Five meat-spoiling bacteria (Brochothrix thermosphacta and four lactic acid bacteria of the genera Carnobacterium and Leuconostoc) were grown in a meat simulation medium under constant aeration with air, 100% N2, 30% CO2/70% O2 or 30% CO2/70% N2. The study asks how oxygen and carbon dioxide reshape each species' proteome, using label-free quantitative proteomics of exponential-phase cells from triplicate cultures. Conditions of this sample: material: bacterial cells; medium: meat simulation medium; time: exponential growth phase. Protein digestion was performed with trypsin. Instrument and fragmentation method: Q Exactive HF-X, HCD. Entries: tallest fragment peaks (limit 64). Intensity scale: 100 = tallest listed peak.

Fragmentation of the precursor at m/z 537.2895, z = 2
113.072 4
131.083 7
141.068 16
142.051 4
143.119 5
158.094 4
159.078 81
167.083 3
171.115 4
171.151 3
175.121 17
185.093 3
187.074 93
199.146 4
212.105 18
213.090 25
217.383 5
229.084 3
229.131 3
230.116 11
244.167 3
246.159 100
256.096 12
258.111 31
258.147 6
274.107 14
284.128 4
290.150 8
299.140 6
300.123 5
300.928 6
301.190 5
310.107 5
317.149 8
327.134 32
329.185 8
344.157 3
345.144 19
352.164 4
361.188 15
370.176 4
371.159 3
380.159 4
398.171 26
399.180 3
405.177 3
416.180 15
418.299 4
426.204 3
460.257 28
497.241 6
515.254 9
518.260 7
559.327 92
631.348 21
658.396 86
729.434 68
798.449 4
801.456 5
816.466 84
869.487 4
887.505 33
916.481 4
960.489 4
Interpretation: N(+0.98)AASAVVVDAR (near certain, 99%)
Monoisotopic mass: 1072.5513 Da; Intensity explained: 80%; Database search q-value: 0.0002; Order not fixed by the main ion series: N1-A2
Peak identities: 175.121 = y1 +R; 246.159 = y2 +A; 361.188 = y3 +D; 460.257 = y4 +V; 559.327 = y5 +V; 658.396 = y6 +V; 729.434 = y7 +A; 816.466 = y8 +S; 887.505 = y9 +A; 187.074 = b2 +N(+0.98)A; 258.111 = b3 +A; 345.144 = b4 +S; 416.180 = b5 +A; 515.254 = b6 +V; 158.094 = y1-NH3; 229.131 = y2-NH3; 344.157 = y3-NH3; 798.449 = y8-H2O; 869.487 = y9-H2O; 327.134 = b4-H2O; 398.171 = b5-H2O; 497.241 = b6-H2O; 159.078 = a2; 230.116 = a3; 317.149 = a4; 143.119 = int(AV-CO); 171.115 = int(AV); 171.151 = int(VV-CO); 199.146 = int(VV); 258.147 = int(SAV); 329.185 = int(ASAV)